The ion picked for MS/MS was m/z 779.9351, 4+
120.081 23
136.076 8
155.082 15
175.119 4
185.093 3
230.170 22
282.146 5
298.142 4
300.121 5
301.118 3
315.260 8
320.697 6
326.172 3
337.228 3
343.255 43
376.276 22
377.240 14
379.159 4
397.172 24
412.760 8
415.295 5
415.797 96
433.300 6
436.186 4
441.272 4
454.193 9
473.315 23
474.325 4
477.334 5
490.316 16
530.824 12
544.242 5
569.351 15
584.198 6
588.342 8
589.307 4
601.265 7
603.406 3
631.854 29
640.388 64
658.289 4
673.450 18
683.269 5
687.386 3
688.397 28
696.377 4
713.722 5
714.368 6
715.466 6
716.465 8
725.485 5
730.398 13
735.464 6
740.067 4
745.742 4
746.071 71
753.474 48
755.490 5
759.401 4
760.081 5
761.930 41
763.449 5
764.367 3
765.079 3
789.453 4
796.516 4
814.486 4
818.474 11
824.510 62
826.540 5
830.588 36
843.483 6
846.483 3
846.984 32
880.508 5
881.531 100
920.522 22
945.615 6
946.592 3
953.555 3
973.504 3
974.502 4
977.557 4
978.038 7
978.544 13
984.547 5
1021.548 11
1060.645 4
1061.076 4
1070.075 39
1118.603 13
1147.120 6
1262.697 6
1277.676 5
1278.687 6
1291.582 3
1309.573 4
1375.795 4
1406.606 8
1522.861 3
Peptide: (+229.16)-IPEALAGPPSDFGLFLSDDDPK(+229.16)K(+229.16)
Estimated confidence: 0.99
Precursor error: +2.0 ppm
Bonds covered: 20 of 22
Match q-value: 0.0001
Protein match: Talin 1 (Tln1, G3V852)
Position in protein: 36-58
Protein's organism: Rattus norvegicus
Stretches of unproven order: P2-E3, P21-K22
Annotation: y1+ 376.276, y3+ 830.588, y3++ 415.797, y4+ 945.615, y4++ 473.315, y5+ 1060.645, y5++ 530.824, y6++ 588.342, y7+ 1262.697, y7++ 631.854, y8+ 1375.795, y8++ 688.397, y9+ 1522.861, y9++ 761.930, y10++ 818.474, y11++ 846.984, y12++ 920.522, y13++ 978.038, y14++ 1021.548, y15++ 1070.075, y15+++ 713.722, y16++ 1118.603, y16+++ 746.071, y17++ 1147.120, y17+++ 765.079, b1+ 343.255, b3+ 569.351, b4+ 640.388, b5+ 753.474, b6+ 824.510, b7+ 881.531, y15-H2O++ 1061.076, b5-H2O+ 735.464, a1+ 315.260, a6+ 796.516, GP internal 155.082, PS internal 185.093, PPS internal 282.146, PEA internal 298.142, PSD internal 300.121, PPSD internal 397.172, PPSDF internal 544.242, PPSDFG internal 601.265, Imm-F 120.081, intact tag 230.170, y13++ isotope 978.544

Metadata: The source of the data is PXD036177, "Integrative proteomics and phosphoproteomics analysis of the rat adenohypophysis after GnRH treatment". Origin (species): Rattus norvegicus. Enzymatic digestion was performed using trypsin. Precursors were fragmented using HCD; instrument: Q Exactive HF.